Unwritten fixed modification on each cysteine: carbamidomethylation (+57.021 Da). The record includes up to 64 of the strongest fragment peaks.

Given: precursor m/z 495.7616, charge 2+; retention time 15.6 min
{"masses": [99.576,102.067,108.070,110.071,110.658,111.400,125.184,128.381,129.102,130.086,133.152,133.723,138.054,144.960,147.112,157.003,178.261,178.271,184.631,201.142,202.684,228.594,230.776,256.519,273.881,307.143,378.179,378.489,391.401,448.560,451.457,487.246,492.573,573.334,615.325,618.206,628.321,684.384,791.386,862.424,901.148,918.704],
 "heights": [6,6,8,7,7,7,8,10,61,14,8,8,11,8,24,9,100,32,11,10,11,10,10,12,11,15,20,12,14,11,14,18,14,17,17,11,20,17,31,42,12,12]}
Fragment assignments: 129.102 is y1-H2O, 862.424 is y7, 791.386 is y6, 147.112 is y1, 378.179 is y3, 628.321 is y5, 487.246 is precursor-NH3²⁺, 684.384 is b6, 307.143 is y2, 130.086 is y1-NH3, 110.071 is immonium H
Peptide: KAYHLACK
Estimated confidence: very strong
Competing matches: none close
Modifications: only the fixed ones | Matched intensity: 38% | Bond coverage: 6 of 7 | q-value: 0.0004 | Measured neutral mass: 989.509 Da | Order not shown by the fragments: H4-L5

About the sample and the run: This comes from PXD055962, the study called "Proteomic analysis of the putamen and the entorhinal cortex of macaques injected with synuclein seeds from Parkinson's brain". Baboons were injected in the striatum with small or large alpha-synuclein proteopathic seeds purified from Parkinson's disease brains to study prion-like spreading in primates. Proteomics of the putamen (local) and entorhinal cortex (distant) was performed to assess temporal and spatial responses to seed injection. Sample conditions: organism: Papio (baboon). The digestion used trypsin. Mass spectrometer: Orbitrap Fusion Lumos. Fragmentation method: HCD.